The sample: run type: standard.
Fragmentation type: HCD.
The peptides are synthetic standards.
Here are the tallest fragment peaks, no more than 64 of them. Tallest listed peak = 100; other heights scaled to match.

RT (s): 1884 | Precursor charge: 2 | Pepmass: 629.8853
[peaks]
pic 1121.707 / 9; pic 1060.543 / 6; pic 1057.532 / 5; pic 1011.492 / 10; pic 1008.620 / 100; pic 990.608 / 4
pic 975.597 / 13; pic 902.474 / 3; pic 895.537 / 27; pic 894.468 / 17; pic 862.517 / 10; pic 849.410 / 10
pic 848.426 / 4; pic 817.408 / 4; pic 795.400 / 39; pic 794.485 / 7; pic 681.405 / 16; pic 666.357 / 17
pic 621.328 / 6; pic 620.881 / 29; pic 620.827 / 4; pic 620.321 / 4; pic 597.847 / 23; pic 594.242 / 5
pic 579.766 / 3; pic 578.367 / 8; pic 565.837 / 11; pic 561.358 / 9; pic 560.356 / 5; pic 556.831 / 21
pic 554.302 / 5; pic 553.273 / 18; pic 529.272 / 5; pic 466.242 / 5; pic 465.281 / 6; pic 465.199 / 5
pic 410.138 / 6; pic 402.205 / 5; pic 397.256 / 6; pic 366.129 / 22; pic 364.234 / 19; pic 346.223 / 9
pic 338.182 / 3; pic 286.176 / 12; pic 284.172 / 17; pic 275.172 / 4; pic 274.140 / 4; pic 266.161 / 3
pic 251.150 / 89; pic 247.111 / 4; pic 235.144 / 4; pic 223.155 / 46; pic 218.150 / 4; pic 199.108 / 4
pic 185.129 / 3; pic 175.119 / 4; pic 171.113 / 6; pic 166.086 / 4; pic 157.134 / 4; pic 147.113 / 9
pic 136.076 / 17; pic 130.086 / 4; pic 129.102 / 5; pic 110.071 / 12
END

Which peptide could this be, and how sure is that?
HIITLGQVIHK
Match probability: 99%

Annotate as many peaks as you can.
147.113 -> y1, 284.172 -> y2, 397.256 -> y3, 681.405 -> y6, 794.485 -> y7, 895.537 -> y8, 1008.620 -> y9, 1121.707 -> y10, 561.358 -> y10++, 251.150 -> b2, 364.234 -> b3, 465.281 -> b4, 578.367 -> b5, 862.517 -> b8, 975.597 -> b9, 556.831 -> b10++, 129.102 -> y1-H2O, 130.086 -> y1-NH3, 266.161 -> y2-H2O, 990.608 -> y9-H2O, 346.223 -> b3-H2O, 560.356 -> b5-H2O, 223.155 -> a2, 620.881 -> p-H2O++, 171.113 -> int(LG), 110.071 -> imm. H